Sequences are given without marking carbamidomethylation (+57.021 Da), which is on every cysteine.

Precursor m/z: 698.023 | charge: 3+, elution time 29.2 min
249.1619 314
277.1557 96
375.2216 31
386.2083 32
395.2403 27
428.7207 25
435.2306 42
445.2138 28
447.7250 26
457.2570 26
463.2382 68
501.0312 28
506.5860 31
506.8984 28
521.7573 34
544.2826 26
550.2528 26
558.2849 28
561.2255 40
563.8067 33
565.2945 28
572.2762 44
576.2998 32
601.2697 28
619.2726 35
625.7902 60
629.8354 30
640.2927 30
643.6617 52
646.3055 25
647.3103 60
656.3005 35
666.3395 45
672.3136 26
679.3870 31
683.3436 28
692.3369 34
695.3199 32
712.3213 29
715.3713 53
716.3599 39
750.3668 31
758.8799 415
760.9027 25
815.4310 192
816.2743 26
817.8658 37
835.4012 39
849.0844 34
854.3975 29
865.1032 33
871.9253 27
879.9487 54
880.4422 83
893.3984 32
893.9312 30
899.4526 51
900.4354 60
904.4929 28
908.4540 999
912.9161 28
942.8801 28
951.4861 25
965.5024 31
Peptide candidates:
- YIGELSGDLQNDKGNLEVK, 90%
PTMs: none
Molecular formula: C90H146N24O33
Calculated monoisotopic mass: 2091.0484 Da
Intensity explained: 58%
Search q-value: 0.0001
Neutral mass: 2091.047 Da
Order not shown by the fragments: Y1-I2, G7-L16, E17-K19
Peak assignments: 249.1619 a(2) | 277.1557 b(2) | 375.2216 y(3) | 445.2138 b(4)-H2O | 558.2849 b(5)-H2O | 563.8067 y(10)-H2O++ | 576.2998 b(5) | 692.3369 prec-NH3+++ | 715.3713 y(13)++ | 750.3668 y(14)-NH3++ | 758.8799 y(14)++ | 815.4310 y(15)++ | 879.9487 y(16)++ | 899.4526 y(17)-H2O++ | 908.4540 y(17)++

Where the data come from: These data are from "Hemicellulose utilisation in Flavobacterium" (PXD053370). Organism: Flavobacterium sp. F52. Enzyme used for proteolysis: trypsin. Spectra were acquired on Orbitrap Fusion.